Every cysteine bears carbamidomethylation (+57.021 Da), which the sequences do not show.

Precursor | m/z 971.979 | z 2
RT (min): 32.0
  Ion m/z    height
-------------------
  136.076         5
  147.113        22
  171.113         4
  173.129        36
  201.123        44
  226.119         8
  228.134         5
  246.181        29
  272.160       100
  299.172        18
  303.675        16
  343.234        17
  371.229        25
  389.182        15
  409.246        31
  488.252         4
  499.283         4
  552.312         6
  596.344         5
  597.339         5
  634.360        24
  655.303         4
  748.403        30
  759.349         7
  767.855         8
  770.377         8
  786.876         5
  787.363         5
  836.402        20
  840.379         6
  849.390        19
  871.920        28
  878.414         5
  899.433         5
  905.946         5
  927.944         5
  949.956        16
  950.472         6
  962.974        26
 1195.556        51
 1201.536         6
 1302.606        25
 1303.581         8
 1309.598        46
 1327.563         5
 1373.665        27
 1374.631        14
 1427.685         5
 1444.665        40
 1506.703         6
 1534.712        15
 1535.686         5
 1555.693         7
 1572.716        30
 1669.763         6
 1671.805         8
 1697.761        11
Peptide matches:
1. SIAVQAATNTTDNPQYVK + a sodium ion in place of a proton (+21.982 Da) (site open) [0.90]
Protein match: Uncharacterized protein (WJ68_12340, A0A118RCC2)
Position in protein: 61-78
Peak annotations:
136.076	imm Y
147.113	y1+
171.113	internal AV
173.129	a2+
201.123	b2+
226.119	internal PQ
228.134	internal VQ
246.181	y2+
272.160	b3+
299.172	internal AVQ
343.234	a4+
371.229	b4+
389.182	internal PQY
409.246	y3+
488.252	internal PQYV
499.283	b5+
552.312	b6-H2O+
634.360	y5+
748.403	y6+
786.876	y14++
836.402	y15++
871.920	y16++
962.974	parent-H2O++
1195.556	b12+
1201.536	y10+
1302.606	y11+
1309.598	b13+
1444.665	y13+
1534.712	b15+
1555.693	y14-NH3+
1572.716	y14+
1671.805	y15+
1697.761	b16+

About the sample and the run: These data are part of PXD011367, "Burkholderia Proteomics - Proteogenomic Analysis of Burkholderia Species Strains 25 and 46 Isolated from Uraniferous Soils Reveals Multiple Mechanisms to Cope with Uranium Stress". The sample is from Burkholderia sp. H5.7(2011). Cell pellets lysed in SDS buffer with freeze-thaw and bead beating; SDS-PAGE lanes cut into four sections, in-gel trypsin digestion; nanoLC C18 60 min gradient, Q Exactive HF data-dependent MS/MS; three technical replicates. Sample conditions: strain: SRS-46; genome: SAMN08567954; material: cells; treatment: uranyl nitrate; dose: 1000 µM uranium; time: 1 day; medium: 4 M medium with 0.04% yeast extract. Peptides were produced with trypsin as the protease.